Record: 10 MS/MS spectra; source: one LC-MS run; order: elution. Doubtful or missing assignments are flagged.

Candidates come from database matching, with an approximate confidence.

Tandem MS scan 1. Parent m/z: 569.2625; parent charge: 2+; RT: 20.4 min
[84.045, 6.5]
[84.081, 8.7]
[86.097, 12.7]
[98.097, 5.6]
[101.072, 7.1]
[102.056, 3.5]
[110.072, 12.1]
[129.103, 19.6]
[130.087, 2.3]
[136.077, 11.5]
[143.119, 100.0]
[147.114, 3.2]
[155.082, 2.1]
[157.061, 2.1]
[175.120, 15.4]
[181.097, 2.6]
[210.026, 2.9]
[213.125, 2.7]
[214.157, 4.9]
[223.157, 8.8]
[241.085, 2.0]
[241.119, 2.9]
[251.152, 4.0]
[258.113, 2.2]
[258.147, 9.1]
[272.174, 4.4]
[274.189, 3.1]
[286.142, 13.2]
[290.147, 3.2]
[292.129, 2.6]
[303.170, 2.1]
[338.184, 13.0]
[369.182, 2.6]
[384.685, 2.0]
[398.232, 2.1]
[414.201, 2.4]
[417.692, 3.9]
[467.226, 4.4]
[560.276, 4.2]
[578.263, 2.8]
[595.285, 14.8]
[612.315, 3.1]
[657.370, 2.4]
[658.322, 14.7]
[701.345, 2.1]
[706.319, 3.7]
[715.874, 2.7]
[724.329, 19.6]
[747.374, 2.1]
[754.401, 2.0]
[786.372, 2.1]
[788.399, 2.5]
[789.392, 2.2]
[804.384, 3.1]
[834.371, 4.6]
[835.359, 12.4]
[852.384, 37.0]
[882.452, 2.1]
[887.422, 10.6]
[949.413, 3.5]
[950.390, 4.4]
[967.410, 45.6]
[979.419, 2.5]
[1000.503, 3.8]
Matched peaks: 143.119 = a1, 967.410 = y7, 852.384 = y6, 724.329 = y5, 175.120 = y1, 595.285 = y4, 286.142 = b2, 338.184 = y2, 86.097 = imm L/I, 835.359 = y6-NH3, 136.077 = imm Y, 258.147 = a2, 101.072 = imm Q, 84.045 = imm E-H2O, 834.371 = y6-H2O, 950.390 = y7-NH3, 467.226 = y3, 417.692 = y6-H2O++, 706.319 = y5-H2O, 949.413 = y7-H2O, 102.056 = imm E, 578.263 = y4-NH3, 414.201 = b3
Shortlist:
1) (+57.02)-LDQEQEYR 0.75

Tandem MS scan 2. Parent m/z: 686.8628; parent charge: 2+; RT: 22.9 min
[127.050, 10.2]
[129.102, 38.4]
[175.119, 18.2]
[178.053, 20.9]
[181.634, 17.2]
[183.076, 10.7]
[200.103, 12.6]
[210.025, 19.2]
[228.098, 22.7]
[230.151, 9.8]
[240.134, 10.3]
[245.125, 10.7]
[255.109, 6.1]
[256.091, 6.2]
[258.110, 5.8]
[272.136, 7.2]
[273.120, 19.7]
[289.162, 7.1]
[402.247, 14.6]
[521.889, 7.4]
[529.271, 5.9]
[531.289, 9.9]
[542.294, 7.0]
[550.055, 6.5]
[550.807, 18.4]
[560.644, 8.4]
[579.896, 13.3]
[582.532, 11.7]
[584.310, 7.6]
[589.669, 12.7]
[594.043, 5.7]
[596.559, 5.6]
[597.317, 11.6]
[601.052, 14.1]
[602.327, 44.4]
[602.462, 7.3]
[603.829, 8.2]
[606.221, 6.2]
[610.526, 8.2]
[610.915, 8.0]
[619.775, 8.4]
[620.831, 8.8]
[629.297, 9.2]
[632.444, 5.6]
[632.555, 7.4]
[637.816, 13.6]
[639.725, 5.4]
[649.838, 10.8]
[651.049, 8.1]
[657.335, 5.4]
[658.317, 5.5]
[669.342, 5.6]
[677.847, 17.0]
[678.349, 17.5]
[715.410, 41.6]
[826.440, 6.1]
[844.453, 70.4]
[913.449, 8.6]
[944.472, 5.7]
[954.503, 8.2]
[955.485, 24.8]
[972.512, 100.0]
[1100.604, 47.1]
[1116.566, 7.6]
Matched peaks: 972.512 = y8, 844.453 = y7, 1100.604 = y9, 602.327 = y5, 715.410 = y6, 955.485 = y8-NH3, 273.120 = b2, 550.807 = y9++, 175.119 = y1, 678.349 = precursor-NH3++, 402.247 = y3, 245.125 = a2, 531.289 = y4, 230.151 = TK internal, 954.503 = y8-H2O, 584.310 = y5-H2O, 272.136 = y2-NH3, 289.162 = y2, 542.294 = y9-NH3++, 256.091 = b2-NH3, 826.440 = y7-H2O, 255.109 = b2-H2O, 529.271 = b4, 258.110 = QE internal, 658.317 = b5
Shortlist:
1) (+57.02)-NTKQEIAEINR 0.70

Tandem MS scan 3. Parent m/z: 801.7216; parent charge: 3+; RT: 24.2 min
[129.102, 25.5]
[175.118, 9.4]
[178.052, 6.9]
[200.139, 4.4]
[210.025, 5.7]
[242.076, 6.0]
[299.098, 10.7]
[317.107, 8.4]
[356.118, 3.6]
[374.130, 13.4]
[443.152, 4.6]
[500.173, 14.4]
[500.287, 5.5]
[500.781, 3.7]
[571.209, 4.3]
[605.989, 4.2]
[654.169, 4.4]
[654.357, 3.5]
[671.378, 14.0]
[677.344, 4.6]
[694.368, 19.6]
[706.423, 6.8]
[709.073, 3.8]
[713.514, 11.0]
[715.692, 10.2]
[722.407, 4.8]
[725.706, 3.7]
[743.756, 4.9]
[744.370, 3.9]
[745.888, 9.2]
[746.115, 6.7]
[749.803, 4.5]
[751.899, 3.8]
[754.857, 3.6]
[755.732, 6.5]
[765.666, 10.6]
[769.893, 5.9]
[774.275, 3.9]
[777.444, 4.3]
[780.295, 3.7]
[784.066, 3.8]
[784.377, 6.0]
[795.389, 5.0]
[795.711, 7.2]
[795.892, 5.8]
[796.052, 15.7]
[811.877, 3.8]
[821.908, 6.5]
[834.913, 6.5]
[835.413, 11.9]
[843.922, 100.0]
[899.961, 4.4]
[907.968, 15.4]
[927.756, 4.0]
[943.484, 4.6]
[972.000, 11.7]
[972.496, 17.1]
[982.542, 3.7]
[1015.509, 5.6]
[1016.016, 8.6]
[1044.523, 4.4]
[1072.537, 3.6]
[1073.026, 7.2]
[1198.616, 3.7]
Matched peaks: 843.922 = y16++, 694.368 = y13++, 972.496 = y19++ 13C, 796.052 = precursor-NH3+++, 907.968 = y17++, 500.173 = b7-H2O, 671.378 = y6, 374.130 = b5, 835.413 = y16-NH3++, 972.000 = y19++, 299.098 = b4-H2O, 175.118 = y1, 1016.016 = y20++ 13C, 317.107 = b4, 795.711 = precursor-H2O+++, 834.913 = y16-H2O++, 242.076 = b3-H2O, 795.892 = y15++ 13C, 1015.509 = y20++, 500.287 = y9++, 795.389 = y15++, 943.484 = y18++, 443.152 = b6-H2O, 200.139 = AK internal, 571.209 = b8-H2O, 744.370 = y23+++, 982.542 = y9-NH3, 1198.616 = y11-NH3, 1072.537 = y22++, 356.118 = b5-H2O, 654.357 = y6-NH3
Shortlist:
1) (+27.99)-GSSGGSGAKPSDTASEATRPATLNR 0.75
2) GSS(+27.99)GGSGAKPSDTASEATRPATLNR 0.10
3) GS(+27.99)SGGSGAKPSDTASEATRPATLNR 0.05

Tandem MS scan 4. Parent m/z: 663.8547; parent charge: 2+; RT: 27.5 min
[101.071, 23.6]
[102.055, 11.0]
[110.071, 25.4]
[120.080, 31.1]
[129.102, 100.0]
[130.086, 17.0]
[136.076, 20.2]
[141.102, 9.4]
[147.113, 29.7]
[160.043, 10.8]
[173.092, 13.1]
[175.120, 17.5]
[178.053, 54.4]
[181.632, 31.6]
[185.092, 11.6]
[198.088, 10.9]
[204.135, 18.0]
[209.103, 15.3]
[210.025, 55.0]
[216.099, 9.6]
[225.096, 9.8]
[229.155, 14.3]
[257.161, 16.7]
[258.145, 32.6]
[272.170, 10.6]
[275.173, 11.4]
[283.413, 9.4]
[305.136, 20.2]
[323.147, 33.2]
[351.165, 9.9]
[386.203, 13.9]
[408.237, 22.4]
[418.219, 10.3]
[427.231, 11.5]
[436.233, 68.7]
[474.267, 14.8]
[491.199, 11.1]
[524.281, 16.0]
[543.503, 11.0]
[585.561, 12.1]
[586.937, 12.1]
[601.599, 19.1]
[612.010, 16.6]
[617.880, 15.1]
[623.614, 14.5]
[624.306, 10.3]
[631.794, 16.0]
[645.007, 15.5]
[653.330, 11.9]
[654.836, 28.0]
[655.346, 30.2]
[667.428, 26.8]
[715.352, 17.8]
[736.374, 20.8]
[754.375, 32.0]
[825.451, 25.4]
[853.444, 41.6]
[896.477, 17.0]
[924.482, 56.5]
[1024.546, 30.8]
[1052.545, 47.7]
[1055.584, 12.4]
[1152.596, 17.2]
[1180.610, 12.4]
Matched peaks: 129.102 = y1-H2O, 924.482 = b8, 1052.545 = b9, 853.444 = b7, 258.145 = y2-NH3, 754.375 = b6, 1024.546 = a9, 655.346 = precursor-NH3++, 147.113 = y1, 654.836 = precursor-H2O++, 825.451 = a7, 101.071 = imm Q, 736.374 = b6-H2O, 130.086 = y1-NH3, 257.161 = y2-H2O, 524.281 = b4, 474.267 = y4, 386.203 = y3-NH3, 1180.610 = b10, 653.330 = b5, 427.231 = b7++, 275.173 = y2, 102.055 = imm E, 418.219 = b7-H2O++
Shortlist:
1) (+27.99)-RLPEETVAQQK 0.60

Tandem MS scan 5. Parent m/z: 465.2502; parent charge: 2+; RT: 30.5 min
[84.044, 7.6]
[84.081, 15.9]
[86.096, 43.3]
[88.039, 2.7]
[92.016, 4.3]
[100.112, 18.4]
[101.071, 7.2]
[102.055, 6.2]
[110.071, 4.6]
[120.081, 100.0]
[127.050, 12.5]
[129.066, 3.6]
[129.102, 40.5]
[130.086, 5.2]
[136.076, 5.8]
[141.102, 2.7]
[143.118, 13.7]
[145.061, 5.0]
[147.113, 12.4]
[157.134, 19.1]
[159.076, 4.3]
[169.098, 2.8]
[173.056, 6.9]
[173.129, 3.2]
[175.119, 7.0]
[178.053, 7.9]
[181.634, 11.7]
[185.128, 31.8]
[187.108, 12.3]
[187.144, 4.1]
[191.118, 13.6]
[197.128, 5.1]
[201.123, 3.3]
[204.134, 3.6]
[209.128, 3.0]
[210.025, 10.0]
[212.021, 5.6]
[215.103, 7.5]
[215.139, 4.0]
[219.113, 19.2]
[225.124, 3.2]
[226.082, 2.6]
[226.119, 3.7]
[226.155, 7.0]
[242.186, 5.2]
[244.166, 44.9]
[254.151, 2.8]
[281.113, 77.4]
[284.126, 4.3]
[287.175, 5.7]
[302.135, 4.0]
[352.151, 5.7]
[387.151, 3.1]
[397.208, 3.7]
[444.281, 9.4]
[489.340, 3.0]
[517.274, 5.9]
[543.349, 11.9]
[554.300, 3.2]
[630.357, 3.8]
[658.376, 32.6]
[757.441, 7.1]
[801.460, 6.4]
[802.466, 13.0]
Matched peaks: 244.166 = y2, 129.102 = y1-H2O, 658.376 = y6, 84.081 = imm K-NH3, 147.113 = y1, 543.349 = y5, 444.281 = y4, 757.441 = y7, 226.155 = y2-H2O, 173.056 = b2, 130.086 = y1-NH3, 145.061 = a2, 387.151 = b4, 88.039 = imm D
Shortlist:
1) GDVDVTVPK 0.40

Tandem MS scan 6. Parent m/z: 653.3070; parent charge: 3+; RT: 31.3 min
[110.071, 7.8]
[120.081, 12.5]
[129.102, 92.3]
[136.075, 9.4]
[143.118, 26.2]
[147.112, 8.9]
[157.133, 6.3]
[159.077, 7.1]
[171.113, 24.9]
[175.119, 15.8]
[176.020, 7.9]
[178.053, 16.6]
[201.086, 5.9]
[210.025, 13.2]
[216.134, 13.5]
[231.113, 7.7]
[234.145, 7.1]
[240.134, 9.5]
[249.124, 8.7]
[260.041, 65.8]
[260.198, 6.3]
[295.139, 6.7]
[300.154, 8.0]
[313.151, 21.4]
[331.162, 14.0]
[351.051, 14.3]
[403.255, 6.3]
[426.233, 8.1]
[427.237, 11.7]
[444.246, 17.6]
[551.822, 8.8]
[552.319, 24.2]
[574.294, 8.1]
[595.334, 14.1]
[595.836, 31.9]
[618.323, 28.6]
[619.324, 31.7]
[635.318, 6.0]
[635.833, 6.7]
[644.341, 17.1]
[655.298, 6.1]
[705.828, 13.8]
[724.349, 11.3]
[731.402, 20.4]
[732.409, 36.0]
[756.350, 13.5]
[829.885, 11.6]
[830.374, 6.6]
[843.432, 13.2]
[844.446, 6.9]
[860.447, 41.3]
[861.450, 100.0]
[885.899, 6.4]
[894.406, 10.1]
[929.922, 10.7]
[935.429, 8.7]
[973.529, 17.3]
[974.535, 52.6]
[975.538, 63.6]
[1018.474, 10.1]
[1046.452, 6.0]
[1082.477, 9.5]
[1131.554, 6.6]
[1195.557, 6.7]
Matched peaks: 129.102 = y1-H2O, 143.118 = a2, 171.113 = b2, 705.828 = y11++, 216.134 = y2-H2O, 756.350 = y12++, 120.081 = imm F, 829.885 = y13++, 724.349 = y12-CH4SO++, 929.922 = y15++, 894.406 = y14++, 1018.474 = y8-CH4SO, 1082.477 = y8, 147.112 = y1, 935.429 = y7, 300.154 = b3, 234.145 = y2, 1195.557 = y9, 1131.554 = y9-CH4SO, 885.899 = y14-NH3++, 655.298 = y10++
Shortlist:
1) VAEFTTNLM(+15.99)EE(+57.02)EEKSK 0.15
2) VAEFTTNLM(+15.99)EEE(+57.02)EKSK 0.15
3) VAEFTTNLM(+15.99)EEEE(+57.02)KSK 0.15
4) VAEFTTNLM(+15.99)E(+57.02)EEEKSK 0.15

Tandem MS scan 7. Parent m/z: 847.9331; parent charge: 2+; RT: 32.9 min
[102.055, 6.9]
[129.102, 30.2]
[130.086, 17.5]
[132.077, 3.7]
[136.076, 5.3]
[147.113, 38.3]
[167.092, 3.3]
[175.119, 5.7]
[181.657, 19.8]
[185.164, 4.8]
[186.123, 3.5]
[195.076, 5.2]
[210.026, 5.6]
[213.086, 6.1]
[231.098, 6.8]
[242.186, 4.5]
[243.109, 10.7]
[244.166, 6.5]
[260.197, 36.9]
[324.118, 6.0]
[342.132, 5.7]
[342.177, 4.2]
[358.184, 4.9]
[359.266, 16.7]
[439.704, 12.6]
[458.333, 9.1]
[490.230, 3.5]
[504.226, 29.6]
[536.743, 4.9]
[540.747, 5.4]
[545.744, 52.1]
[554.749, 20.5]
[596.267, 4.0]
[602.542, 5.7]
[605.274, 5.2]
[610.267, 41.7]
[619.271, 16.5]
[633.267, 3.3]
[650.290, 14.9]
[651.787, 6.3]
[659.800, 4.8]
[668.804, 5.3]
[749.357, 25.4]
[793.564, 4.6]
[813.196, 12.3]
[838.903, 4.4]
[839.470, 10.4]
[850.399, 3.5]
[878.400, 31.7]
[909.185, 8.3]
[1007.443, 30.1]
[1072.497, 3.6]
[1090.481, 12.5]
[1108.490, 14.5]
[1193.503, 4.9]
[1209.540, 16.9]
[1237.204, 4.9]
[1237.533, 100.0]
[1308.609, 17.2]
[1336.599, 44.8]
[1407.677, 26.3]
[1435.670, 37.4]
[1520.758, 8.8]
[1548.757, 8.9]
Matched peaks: 1237.533 = b10, 545.744 = b9-H2O++, 1336.599 = b11, 610.267 = b10-H2O++, 147.113 = y1, 1435.670 = b12, 260.197 = y2, 878.400 = b7, 129.102 = y1-H2O, 1007.443 = b8, 504.226 = b8++, 1407.677 = a12, 749.357 = b6, 554.749 = b9++, 130.086 = y1-NH3, 1308.609 = a11, 1209.540 = a10, 359.266 = y3, 619.271 = b10++, 650.290 = b5, 1108.490 = b9, 439.704 = b7++, 1090.481 = b9-H2O, 458.333 = y4, 1548.757 = b13, 1520.758 = a13, 102.055 = imm E, 231.098 = ET internal, 213.086 = ET-H2O internal, 136.076 = imm Y, 668.804 = b11++, 659.800 = b11-H2O++, 242.186 = y2-H2O, 633.267 = b5-NH3
Shortlist:
1) SGRYE(+57.02)VEETEVVIK 0.15
2) (+57.02)-SGRYEVEETEVVIK 0.10

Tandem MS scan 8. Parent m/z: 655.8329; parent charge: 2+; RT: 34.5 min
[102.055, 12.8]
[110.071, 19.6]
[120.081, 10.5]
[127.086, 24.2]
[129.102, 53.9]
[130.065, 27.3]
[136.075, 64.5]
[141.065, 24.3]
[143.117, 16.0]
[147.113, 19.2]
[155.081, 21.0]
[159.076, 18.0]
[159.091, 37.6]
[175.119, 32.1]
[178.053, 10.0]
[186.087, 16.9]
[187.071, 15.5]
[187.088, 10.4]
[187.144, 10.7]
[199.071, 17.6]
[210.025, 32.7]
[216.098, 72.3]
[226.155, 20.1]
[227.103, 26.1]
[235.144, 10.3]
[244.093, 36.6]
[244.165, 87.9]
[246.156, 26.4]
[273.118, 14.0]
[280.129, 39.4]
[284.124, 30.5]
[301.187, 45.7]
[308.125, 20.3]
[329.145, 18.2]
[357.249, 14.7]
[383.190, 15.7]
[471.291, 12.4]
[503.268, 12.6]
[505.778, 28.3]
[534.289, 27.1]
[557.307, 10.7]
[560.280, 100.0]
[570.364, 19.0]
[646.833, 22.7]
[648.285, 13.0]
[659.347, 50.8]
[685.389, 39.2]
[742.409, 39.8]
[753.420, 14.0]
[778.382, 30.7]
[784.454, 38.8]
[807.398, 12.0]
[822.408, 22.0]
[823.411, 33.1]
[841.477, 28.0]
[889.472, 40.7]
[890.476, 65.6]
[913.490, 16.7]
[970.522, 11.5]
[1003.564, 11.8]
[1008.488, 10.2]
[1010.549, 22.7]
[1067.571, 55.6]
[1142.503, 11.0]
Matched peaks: 244.165 = y2, 216.098 = a2, 1067.571 = y10, 129.102 = y1-H2O, 685.389 = y6, 784.454 = y7, 244.093 = b2, 284.124 = GPE internal, 505.778 = y9++, 534.289 = y10++, 646.833 = precursor-H2O++, 1010.549 = y9, 226.155 = y2-H2O, 147.113 = y1, 570.364 = y5, 329.145 = DVN internal, 913.490 = y8, 383.190 = GPEV internal, 357.249 = y3, 273.118 = a3, 102.055 = imm E, 471.291 = y4
Shortlist:
1) GE(+57.02)GPEVDVNLPK 0.40
2) (+57.02)-GEGPEVDVNLPK 0.25
3) GEGPE(+57.02)VDVNLPK 0.05

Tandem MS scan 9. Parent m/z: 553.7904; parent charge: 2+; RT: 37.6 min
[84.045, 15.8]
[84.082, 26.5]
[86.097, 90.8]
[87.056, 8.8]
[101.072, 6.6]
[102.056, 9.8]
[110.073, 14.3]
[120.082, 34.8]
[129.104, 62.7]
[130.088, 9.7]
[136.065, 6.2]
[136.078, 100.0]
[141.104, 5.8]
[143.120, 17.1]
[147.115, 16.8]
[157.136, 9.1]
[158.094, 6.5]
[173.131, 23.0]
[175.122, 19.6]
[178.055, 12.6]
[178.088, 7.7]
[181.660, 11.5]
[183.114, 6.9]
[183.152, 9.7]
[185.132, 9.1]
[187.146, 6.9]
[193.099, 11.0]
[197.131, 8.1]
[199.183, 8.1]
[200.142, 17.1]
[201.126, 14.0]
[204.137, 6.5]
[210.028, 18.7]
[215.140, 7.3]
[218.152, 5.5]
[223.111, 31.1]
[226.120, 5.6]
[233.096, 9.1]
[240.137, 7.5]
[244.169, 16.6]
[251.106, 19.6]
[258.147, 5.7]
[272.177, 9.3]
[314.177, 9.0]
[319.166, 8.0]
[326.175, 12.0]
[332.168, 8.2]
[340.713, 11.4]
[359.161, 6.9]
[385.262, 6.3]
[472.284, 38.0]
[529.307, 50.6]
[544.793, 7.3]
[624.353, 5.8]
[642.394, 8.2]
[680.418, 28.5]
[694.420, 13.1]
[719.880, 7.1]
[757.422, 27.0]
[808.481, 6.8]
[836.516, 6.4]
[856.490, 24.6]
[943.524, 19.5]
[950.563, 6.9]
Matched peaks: 136.078 = imm Y, 86.097 = imm L/I, 129.104 = y1-H2O, 529.307 = y4, 223.111 = a2, 757.422 = y6, 84.082 = imm K-NH3, 856.490 = y7, 251.106 = b2, 943.524 = y8, 147.115 = y1, 326.175 = DIP internal, 130.088 = y1-NH3, 233.096 = b2-H2O, 642.394 = y5, 332.168 = b3-H2O, 319.166 = y2, 544.793 = precursor-H2O++
Shortlist:
1) YSVDIPLD(+57.02)K 0.75

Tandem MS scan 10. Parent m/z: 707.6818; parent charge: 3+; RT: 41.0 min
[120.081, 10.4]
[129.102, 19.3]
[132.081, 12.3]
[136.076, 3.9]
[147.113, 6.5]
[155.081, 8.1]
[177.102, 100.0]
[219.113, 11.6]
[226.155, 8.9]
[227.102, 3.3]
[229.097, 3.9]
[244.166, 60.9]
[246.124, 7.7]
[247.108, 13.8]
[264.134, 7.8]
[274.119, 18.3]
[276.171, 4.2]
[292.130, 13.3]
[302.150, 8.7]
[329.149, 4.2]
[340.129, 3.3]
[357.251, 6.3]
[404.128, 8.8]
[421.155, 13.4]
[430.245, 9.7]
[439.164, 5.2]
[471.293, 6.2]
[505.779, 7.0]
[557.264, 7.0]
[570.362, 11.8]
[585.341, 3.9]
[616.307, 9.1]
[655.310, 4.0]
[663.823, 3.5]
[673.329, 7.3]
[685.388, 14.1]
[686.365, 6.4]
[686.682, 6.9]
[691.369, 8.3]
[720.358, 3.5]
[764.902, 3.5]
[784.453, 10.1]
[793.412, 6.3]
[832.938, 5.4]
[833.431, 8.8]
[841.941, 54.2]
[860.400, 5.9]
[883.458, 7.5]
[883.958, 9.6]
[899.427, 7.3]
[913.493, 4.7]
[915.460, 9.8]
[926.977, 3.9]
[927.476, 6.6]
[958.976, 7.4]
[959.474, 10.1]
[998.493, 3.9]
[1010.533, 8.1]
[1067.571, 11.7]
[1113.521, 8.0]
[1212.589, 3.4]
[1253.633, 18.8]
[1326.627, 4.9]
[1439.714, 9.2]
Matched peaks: 244.166 = y2, 129.102 = y1-H2O, 685.388 = y6, 570.362 = y5, 1067.571 = y10, 120.081 = imm F, 784.453 = y7, 226.155 = y2-H2O, 302.150 = PGF internal, 673.329 = PGFK(+43.01)AE internal, 505.779 = y9++, 147.113 = y1, 357.251 = y3, 793.412 = y14++, 471.293 = y4, 913.493 = y8, 329.149 = DVN internal
Shortlist:
1) FSM(+15.99)PGFK(+43.01)AEGPEVDVNLPK 0.35
2) FSM(+15.99)GPFK(+43.01)AEGPEVDVNLPK 0.25
3) FSMP(+15.99)GFK(+43.01)AEGPEVDVNLPK 0.15
4) (+43.01)-FSM(+15.99)PGFKAEGPEVDVNLPK 0.10

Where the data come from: Organism: Mus musculus. Sample details: material: keratinocytes; genotype: Cre-inducible TurboID-MAP3K1 transgenic. The proteins were cleaved with trypsin. Fragmentation was carried out by HCD, with Orbitrap Eclipse as the instrument.